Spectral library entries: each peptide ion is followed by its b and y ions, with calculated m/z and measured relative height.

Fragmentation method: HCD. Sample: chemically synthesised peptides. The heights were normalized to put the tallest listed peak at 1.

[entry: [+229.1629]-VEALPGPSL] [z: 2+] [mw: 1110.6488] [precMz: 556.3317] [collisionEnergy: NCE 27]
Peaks
[219.13, 0.01] [y2]
[316.19, 0.20] [y3]
[373.21, 0.04] [y4]
[458.28, 0.02] [b2]
[470.26, 0.68] [y5]
[529.32, 0.16] [b3]
[642.40, 1.00] [b4]
[796.48, 0.27] [b6]
[980.56, 0.01] [b8]

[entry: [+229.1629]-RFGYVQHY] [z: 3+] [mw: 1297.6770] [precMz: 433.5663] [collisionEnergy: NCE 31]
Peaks
[182.08, 0.09] [y1]
[193.64, 0.02] [b1^2+]
[295.68, 0.02] [b3^2+]
[319.14, 0.10] [y2]
[377.22, 0.10] [b4^2+]
[426.75, 0.23] [b5^2+]
[447.20, 0.01] [y3]
[490.78, 1.00] [b6^2+]
[546.27, 0.02] [y4]
[559.31, 0.08] [b7^2+]
[753.42, 0.06] [b4]
[852.49, 0.13] [b5]
[980.55, 0.11] [b6]

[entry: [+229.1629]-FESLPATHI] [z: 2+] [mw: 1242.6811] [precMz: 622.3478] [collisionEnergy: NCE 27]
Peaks
[269.16, 0.90] [y2]
[370.21, 0.20] [y3]
[538.30, 0.20] [y5]
[556.80, 1.00] [b8^2+]
[706.40, 0.40] [b4]
[874.49, 0.20] [b6]
[975.53, 0.40] [b7]

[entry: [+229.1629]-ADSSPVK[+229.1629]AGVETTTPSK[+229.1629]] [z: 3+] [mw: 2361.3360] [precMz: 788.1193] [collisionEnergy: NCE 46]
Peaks
[280.68, 0.02] [y3^2+]
[301.21, 0.30] [b1]
[331.21, 0.04] [y4^2+]
[376.28, 0.47] [y1]
[416.23, 1.00] [b2]
[463.31, 0.22] [y2]
[503.27, 0.36] [b3]
[546.31, 0.02] [y8^2+]
[560.36, 0.89] [y3]
[572.34, 0.15] [b7^2+]
[590.30, 0.53] [b4]
[607.86, 0.10] [b8^2+]
[636.37, 0.19] [b9^2+]
[661.41, 0.15] [y4]
[685.91, 0.06] [b10^2+]
[687.35, 0.07] [b5]
[750.43, 0.08] [b11^2+]
[762.46, 0.07] [y5]
[786.42, 0.20] [b6]
[800.95, 0.01] [b12^2+]
[838.50, 0.01] [y12^2+]
[863.50, 0.07] [y6]
[992.55, 0.04] [y7]
[1031.58, 0.02] [y16^2+]
[1143.68, 0.02] [b7]
[1148.64, 0.02] [y9]
[1214.71, 0.03] [b8]
[1219.67, 0.02] [y10]
[1271.74, 0.01] [b9]

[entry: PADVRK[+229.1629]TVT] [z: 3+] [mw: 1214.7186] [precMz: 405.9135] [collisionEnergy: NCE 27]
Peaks
[120.07, 0.04] [y1]
[169.10, 0.04] [b2]
[284.12, 0.05] [b3]
[417.27, 0.01] [y5^2+]
[466.81, 0.54] [y6^2+]
[499.30, 0.03] [b7^2+]
[524.32, 0.41] [y7^2+]
[548.84, 0.04] [b8^2+]
[559.84, 1.00] [y8^2+]
[677.44, 0.01] [y4]

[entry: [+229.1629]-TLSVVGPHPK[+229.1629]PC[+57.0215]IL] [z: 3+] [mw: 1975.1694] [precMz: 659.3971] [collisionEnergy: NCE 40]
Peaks
[132.10, 0.01] [y1]
[245.19, 0.02] [y2]
[331.22, 0.12] [b1]
[405.22, 0.02] [y3]
[444.30, 0.14] [b2]
[478.79, 0.02] [y6^2+]
[502.27, 0.15] [y4]
[510.81, 0.15] [b8^2+]
[531.33, 0.57] [b3]
[547.32, 0.03] [y7^2+]
[559.33, 0.04] [b9^2+]
[595.85, 0.01] [y8^2+]
[624.36, 0.03] [y9^2+]
[630.40, 0.87] [b4]
[673.89, 0.03] [y10^2+]
[729.47, 0.40] [b5]
[737.96, 0.03] [b10^2+]
[786.49, 1.00] [b6]
[823.49, 0.01] [y13^2+]
[859.53, 0.16] [y5]
[883.55, 0.03] [b7]
[956.58, 0.53] [y6]
[1020.60, 0.07] [b8]
[1093.64, 0.03] [y7]
[1190.69, 0.02] [y8]
[1247.71, 0.03] [y9]
[1346.78, 0.01] [y10]

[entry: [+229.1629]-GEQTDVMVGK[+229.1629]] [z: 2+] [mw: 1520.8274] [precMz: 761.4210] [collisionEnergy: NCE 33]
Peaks
[287.19, 0.14] [b1]
[376.28, 0.25] [y1]
[416.23, 0.40] [b2]
[433.30, 0.76] [y2]
[532.37, 0.37] [y3]
[544.29, 0.25] [b3]
[645.34, 0.12] [b4]
[663.41, 0.34] [y4]
[760.37, 1.00] [b5]
[859.44, 0.34] [b6]
[877.50, 0.14] [y6]
[978.55, 0.11] [y7]
[990.48, 0.33] [b7]
[1089.54, 0.25] [b8]
[1106.61, 0.08] [y8]
[1146.57, 0.03] [b9]
[1235.65, 0.03] [y9]

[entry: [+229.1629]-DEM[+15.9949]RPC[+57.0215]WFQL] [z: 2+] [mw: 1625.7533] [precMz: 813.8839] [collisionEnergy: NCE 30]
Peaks
[260.16, 0.20] [y2]
[345.20, 0.80] [b1]
[474.24, 0.60] [b2]
[684.31, 0.40] [b8^2+]
[748.34, 1.00] [b9^2+]
[850.39, 0.20] [y6]

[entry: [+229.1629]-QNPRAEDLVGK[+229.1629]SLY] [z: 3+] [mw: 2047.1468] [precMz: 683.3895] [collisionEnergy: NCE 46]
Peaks
[182.08, 0.13] [y1]
[358.23, 0.59] [b1]
[363.22, 0.12] [b4^2+]
[463.26, 0.13] [b6^2+]
[472.27, 1.00] [b2]
[520.77, 0.77] [b7^2+]
[577.31, 0.10] [b8^2+]
[626.85, 0.05] [y9^2+]
[655.36, 0.06] [b10^2+]
[725.43, 0.04] [b4]
[796.48, 0.19] [y5]
[895.55, 0.06] [y6]
[1008.63, 0.04] [y7]
[1040.53, 0.22] [b7]
[1153.62, 0.04] [b8]
[1309.71, 0.05] [b10]

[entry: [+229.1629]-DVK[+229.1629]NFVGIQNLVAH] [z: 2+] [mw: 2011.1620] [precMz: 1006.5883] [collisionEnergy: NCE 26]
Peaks
[156.08, 0.20] [y1]
[227.11, 0.24] [y2]
[326.18, 0.10] [y3]
[345.20, 0.06] [b1]
[439.27, 0.03] [y4]
[444.27, 0.01] [b2]
[553.31, 0.04] [y5]
[666.41, 0.03] [b8^2+]
[681.37, 0.04] [y6]
[730.44, 0.05] [b9^2+]
[787.46, 0.19] [b10^2+]
[801.52, 0.03] [b3]
[834.49, 0.12] [y13^2+]
[844.00, 0.53] [b11^2+]
[851.47, 0.05] [y8]
[893.53, 0.87] [b12^2+]
[915.57, 0.03] [b4]
[929.05, 1.00] [b13^2+]
[950.54, 0.02] [y9]
[1062.63, 0.03] [b5]
[1161.70, 0.06] [b6]
[1211.65, 0.01] [y11]
[1218.72, 0.02] [b7]
[1331.81, 0.04] [b8]
[1459.87, 0.02] [b9]
[1573.91, 0.02] [b10]
[1686.99, 0.02] [b11]
[1786.06, 0.04] [b12]
[1857.10, 0.03] [b13]